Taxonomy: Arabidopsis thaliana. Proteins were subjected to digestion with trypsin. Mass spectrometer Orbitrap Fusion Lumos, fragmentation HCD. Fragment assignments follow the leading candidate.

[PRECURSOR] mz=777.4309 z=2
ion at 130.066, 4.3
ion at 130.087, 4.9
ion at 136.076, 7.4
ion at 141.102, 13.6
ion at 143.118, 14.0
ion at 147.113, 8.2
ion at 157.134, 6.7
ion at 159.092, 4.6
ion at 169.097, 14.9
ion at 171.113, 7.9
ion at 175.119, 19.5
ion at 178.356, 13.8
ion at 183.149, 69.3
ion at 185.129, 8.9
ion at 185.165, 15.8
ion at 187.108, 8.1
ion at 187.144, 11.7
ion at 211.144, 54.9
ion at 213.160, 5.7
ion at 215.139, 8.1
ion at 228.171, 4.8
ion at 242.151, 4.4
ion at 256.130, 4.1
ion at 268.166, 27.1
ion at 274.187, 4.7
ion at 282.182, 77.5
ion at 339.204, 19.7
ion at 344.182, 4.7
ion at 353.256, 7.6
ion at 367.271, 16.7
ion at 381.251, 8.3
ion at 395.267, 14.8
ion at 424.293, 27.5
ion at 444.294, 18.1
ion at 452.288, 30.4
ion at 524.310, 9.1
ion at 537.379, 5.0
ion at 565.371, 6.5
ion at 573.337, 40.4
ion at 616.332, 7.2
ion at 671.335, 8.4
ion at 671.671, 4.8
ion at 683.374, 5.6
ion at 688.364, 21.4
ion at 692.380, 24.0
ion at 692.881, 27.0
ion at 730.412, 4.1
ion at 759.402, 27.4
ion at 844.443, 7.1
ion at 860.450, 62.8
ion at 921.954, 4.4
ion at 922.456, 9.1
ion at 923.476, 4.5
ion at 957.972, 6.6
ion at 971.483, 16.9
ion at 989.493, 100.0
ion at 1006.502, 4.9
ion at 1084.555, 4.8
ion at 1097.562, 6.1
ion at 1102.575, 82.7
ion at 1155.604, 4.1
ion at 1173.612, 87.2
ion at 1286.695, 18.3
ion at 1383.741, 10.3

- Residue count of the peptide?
  Residues: 15.

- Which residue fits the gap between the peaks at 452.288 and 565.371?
  The two peaks differ by 113.083; this matches leucine or isoleucine (L/I), residue mass 113.084.

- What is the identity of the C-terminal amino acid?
  Residue: arginine (R).

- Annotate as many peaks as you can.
  175.119 [y1], 274.187 [y2], 444.294 [y4], 573.337 [y5], 688.364 [y6], 759.402 [y7], 860.450 [y8], 989.493 [y9], 1102.575 [y10], 1173.612 [y11], 1286.695 [y12], 1383.741 [y13], 692.380 [y13^2], 171.113 [b2], 268.166 [b3], 381.251 [b4], 452.288 [b5], 565.371 [b6], 671.335 [y6-17], 971.483 [y9-18], 1155.604 [y11-18], 683.374 [y13-18^2], 143.118 [a2], 353.256 [a4], 424.293 [a5], 537.379 [a6], 157.134 [int(LA-28)], 183.149 [int(LP-28)], 185.129 [int(LA)], 185.165 [int(LV-28)], 211.144 [int(LP)], 213.160 [int(LV)], 282.182 [int(PLA)], 344.182 [int(IET)], 395.267 [int(LPLA)], 524.310 [int(PLAIE)], 692.881 [y13^2 13C]

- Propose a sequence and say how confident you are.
  GLPLAIETADEGLVR
Posterior probability: 99%